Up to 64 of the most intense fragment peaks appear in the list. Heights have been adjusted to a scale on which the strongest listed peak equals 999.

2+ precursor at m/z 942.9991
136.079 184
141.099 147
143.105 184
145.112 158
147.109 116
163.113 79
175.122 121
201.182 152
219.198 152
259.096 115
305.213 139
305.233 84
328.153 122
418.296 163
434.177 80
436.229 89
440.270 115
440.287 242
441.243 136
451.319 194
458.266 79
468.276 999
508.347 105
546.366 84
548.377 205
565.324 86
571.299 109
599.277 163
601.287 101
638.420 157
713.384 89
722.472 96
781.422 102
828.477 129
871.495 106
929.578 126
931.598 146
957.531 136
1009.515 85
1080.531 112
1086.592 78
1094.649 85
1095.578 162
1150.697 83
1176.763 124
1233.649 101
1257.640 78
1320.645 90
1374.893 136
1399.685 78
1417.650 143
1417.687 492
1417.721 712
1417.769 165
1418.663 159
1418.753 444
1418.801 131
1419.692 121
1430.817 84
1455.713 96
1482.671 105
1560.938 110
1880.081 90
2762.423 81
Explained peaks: y1 +R (175.122); y7 (828.477); y8 +E (957.531); y10 +FE (1233.649); y11 +S (1320.645); y12 +P (1417.721); b1 +[iTRAQ8plex]-Y (468.276); b2 +P (565.324); y12-H2O (1399.685); b4-H2O (781.422); a1 (440.287); imm. Y (136.079); whole tag (305.213)
Likeliest peptide: [iTRAQ8plex]-YPSFEEALSVPWR, probability 0.99
Calculated mass: 1883.9725 Da
Error: +5.9 ppm
Backbone bonds with an ion: 6 of 12
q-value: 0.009
Protein: Ubiquitin-like 1-activating enzyme E1A (Ahy_B06g081048, A0A444YJV0)
Taxon: Arachis hypogaea

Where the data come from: Sample source (organism): Arachis hypogaea. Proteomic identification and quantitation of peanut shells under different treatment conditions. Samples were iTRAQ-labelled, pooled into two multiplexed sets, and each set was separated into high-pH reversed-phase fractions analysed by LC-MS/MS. Experimental condition: run type: fraction series; material: shell; extract: high-pH reversed-phase peptide fraction; itraq channels: mixed treatment conditions. The protein sample was treated with trypsin for digestion. Instrument for these spectra: TripleTOF 5600.